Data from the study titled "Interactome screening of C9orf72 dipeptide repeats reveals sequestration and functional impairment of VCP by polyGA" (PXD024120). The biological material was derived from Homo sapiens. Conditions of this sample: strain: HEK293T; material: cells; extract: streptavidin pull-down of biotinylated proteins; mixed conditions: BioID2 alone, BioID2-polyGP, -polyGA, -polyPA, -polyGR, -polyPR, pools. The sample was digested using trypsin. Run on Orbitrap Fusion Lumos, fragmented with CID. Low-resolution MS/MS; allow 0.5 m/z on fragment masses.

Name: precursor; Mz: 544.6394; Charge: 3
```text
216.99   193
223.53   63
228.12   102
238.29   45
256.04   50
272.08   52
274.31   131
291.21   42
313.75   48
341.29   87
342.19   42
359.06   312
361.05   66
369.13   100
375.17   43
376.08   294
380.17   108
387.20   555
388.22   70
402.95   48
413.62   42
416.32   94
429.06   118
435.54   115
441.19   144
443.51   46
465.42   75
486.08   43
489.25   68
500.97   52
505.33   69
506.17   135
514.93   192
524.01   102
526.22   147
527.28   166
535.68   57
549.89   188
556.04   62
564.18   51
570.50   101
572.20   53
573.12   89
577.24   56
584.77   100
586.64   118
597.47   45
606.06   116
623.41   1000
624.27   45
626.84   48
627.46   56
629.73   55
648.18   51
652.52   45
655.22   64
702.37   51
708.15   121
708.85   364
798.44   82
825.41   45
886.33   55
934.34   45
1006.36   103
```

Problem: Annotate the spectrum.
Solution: 376.08: y1; 489.25: y2; 549.89: y7^2; 623.41: y8^2; 708.85: y10^2; 216.99: b2; 387.20: b4; 1006.36: b9; 572.20: b10^2; 256.04: b3-H2O; 369.13: b4-H2O; 429.06: b8-H2O^2; 359.06: a4 or y1-NH3; 506.17: a5 or y11^3; 388.22: b4 isotope

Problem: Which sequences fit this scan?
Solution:
1) DTGIFLDLMHLK[TMT6plex] 99%

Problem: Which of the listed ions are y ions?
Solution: y1, y2, y7, y8 and y10.

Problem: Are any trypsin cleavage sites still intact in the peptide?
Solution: None.

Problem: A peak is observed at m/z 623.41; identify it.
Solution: m/z 623.41 is labelled y8^2, which refers to the last 8 residues (FLDLMHLK), charge 2+.